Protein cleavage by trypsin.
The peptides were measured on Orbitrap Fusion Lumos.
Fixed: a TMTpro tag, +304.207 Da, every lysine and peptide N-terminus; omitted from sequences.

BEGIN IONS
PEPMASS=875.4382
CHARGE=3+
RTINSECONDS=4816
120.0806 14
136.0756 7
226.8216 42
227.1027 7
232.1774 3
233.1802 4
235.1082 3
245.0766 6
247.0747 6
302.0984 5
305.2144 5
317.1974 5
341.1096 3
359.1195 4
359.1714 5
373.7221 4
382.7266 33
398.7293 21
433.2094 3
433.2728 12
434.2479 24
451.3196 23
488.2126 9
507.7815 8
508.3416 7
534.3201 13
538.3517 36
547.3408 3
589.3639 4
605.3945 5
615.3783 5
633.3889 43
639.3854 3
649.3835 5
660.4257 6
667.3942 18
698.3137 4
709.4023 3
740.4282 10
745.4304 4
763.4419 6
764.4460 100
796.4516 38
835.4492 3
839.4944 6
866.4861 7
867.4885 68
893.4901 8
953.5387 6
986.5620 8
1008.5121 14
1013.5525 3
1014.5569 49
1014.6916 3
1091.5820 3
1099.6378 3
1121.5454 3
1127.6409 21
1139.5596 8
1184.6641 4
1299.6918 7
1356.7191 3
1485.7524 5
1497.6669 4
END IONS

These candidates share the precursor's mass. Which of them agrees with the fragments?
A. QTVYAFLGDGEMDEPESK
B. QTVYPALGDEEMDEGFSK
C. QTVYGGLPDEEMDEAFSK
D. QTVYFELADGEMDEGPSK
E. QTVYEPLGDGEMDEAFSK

A, i.e. QTVYAFLGDGEMDEPESK. Matching the b and y ions to the spectrum gives 20 for A, 7 for B, 6 for C, 6 for D and 6 for E.

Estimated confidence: confident
Interpreted peaks:
451.3196 y1
538.3517 y2
667.3942 y3
764.4460 y4
382.7266 y4^2
893.4901 y5
1008.5121 y6
1139.5596 y7
1497.6669 y11
433.2728 b1
534.3201 b2
633.3889 b3
796.4516 b4
867.4885 b5
1014.5569 b6
1127.6409 b7
1184.6641 b8
1299.6918 b9
1356.7191 b10
1485.7524 b11
649.3835 y3-H2O
373.7221 y4-H2O^2
1121.5454 y7-H2O
615.3783 b3-H2O
605.3945 a3
839.4944 a5
986.5620 a6
227.1027 internal EP
235.1082 internal YA
245.0766 internal DE
247.0747 internal MD
302.0984 internal DGE
359.1195 internal GDGE
433.2094 internal FLGD
120.0806 F immonium
136.0756 Y immonium
305.2144 intact tag